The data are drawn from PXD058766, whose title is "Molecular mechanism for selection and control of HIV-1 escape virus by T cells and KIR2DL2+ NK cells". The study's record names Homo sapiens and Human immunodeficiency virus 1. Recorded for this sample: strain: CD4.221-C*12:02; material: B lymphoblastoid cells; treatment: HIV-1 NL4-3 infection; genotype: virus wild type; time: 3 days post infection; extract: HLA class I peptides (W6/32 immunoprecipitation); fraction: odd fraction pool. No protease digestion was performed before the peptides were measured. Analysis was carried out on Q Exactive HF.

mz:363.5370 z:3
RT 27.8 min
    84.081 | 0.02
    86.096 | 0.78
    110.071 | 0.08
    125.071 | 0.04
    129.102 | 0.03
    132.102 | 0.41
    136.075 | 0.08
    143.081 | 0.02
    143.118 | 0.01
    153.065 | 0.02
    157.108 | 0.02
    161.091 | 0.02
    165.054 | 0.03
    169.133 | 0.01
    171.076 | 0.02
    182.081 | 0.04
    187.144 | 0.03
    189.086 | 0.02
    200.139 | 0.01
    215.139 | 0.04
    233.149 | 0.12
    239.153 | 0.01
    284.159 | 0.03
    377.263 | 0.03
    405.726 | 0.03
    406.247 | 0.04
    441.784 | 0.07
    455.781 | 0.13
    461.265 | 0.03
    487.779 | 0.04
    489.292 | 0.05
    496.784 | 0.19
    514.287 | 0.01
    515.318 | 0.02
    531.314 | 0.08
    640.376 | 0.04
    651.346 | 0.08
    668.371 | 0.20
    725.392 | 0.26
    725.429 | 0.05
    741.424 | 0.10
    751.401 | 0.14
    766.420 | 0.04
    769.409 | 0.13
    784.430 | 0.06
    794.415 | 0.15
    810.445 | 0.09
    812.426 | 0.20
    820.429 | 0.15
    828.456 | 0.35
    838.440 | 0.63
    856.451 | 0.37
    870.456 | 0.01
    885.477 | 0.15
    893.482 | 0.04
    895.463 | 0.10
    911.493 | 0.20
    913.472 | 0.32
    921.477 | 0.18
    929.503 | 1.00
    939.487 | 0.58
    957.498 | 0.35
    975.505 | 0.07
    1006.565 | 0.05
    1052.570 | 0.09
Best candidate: RAFRHTSTL (very strong, 99%)
Modifications: none
Explained intensity: 59%
Bond coverage: 4 of 8
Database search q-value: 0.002
Stretches of unproven order: R1-R4, T6-S7
Peak identities: [(86.096, "L/I immonium"), (110.071, "H immonium"), (132.102, "y1"), (161.091, "internal-TS-CO"), (171.076, "internal-TS-H2O"), (189.086, "internal-TS"), (215.139, "y2-H2O"), (233.149, "y2"), (514.287, "b4-NH3"), (531.314, "b4"), (640.376, "a5"), (651.346, "b5-NH3"), (668.371, "b5"), (828.456, "a7"), (838.440, "b7-H2O"), (856.451, "b7"), (929.503, "a8"), (939.487, "b8-H2O"), (957.498, "b8")]